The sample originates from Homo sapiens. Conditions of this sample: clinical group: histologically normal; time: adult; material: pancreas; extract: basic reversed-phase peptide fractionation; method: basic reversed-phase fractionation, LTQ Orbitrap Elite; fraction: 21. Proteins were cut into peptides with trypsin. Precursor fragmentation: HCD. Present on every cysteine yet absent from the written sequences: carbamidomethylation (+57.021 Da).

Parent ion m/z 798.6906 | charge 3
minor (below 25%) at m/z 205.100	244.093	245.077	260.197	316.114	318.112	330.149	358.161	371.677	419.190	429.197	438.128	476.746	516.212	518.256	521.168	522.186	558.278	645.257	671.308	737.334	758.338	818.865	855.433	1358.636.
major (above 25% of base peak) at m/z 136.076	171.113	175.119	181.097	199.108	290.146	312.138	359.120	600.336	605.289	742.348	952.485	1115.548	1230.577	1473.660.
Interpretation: PTMADELYN[+0.9840]QDYPIHSVEDR 90%; PTMADELYNQ[+0.9840]DYPIHSVEDR 5%
Molecular formula: C103H152N26O38S; Error: +0.8 ppm; Bonds covered: 17 of 19; Source protein: Glycine amidinotransferase, mitochondrial (GATM, P50440)
Peak annotations (best match):
| m/z | ion |
|---|---|
| 136.08 | immonium Y |
| 171.11 | a2 |
| 175.12 | y1 |
| 181.10 | b2-H2O |
| 199.11 | b2 |
| 244.09 | N[+0.9840]Q internal |
| 245.08 | DE internal |
| 290.15 | y2 |
| 312.14 | b3-H2O |
| 316.11 | ADE internal |
| 318.11 | MAD internal |
| 330.15 | b3 |
| 358.16 | DEL internal |
| 359.12 | N[+0.9840]QD internal |
| 371.68 | y6^2 |
| 419.19 | y3 |
| 429.20 | ADEL internal |
| 476.75 | y8^2 |
| 516.21 | b5 |
| 518.26 | y4 |
| 522.19 | YN[+0.9840]QD internal |
| 558.28 | y9^2 |
| 605.29 | y5 |
| 645.26 | b6 |
| 671.31 | y11-NH3^2 |
| 737.33 | y12^2 |
| 742.35 | y6 |
| 758.34 | b7 |
| 818.87 | y13^2 |
| 855.43 | y7 |
| 952.49 | y8 |
| 1115.55 | y9 |
| 1230.58 | y10 |
| 1358.64 | y11 |
| 1473.66 | y12 |